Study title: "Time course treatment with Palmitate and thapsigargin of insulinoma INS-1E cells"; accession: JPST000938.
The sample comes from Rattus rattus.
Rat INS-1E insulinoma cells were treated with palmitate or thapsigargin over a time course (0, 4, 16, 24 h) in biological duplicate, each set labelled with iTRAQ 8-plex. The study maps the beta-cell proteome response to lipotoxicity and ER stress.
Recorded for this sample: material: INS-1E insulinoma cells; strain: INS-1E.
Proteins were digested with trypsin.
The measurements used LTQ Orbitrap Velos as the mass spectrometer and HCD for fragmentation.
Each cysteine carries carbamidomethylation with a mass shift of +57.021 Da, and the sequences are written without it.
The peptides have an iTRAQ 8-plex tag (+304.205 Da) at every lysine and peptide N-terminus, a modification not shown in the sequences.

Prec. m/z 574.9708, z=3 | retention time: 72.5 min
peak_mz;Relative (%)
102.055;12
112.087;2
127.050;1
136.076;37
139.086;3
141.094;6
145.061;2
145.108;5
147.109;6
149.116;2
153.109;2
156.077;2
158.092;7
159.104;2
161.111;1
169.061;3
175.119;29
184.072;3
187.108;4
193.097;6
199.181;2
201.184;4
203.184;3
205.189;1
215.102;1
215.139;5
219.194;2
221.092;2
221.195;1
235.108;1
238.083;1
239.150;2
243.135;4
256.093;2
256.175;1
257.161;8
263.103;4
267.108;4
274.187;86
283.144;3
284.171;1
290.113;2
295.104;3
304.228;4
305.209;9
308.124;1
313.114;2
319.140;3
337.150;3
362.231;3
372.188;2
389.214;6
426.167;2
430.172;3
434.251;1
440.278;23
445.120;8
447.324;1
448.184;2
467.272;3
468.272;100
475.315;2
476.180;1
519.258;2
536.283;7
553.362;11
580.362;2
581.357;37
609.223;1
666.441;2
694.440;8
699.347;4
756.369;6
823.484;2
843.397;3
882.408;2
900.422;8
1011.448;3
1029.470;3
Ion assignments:
- 102.06: immonium E
- 112.09: immonium R-NH3
- 127.05: GS-H2O internal
- 136.08: immonium Y
- 145.06: GS internal
- 158.09: y(1)-NH3
- 175.12: y(1)
- 187.11: DV-CO internal
- 193.10: GY-CO internal
- 215.10: DV internal
- 215.14: LE-CO internal
- 221.09: GY internal
- 235.11: FD-CO internal
- 243.14: LE internal
- 256.18: y(2)-H2O
- 257.16: y(2)-NH3
- 263.10: FD internal
- 274.19: y(2)
- 290.11: SGY-H2O internal
- 305.21: intact tag
- 308.12: SGY internal
- 372.19: y(3)-NH3
- 389.21: y(3)
- 426.17: YFD internal
- 440.28: a(1)
- 468.27: b(1)
- 519.26: y(4)-NH3
- 536.28: y(4)
- 553.36: a(2)
- 581.36: b(2)
- 666.44: a(3)
- 694.44: b(3)
- 699.35: y(5)
- 756.37: y(6)
- 823.48: b(4)
- 843.40: y(7)
- 882.41: y(8)-H2O
- 900.42: y(8)
- 1011.45: y(9)-H2O
- 1029.47: y(9)
What it could be:
1. YILEGSGYFDVR: 0.99
Formula: C73[13C]7H119N18[15N]O23
Calculated monoisotopic mass: 1721.8931 Da
Share of listed intensity explained: 81%
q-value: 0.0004
Observed mass: 1721.891 Da
Residues the ladder does not order: none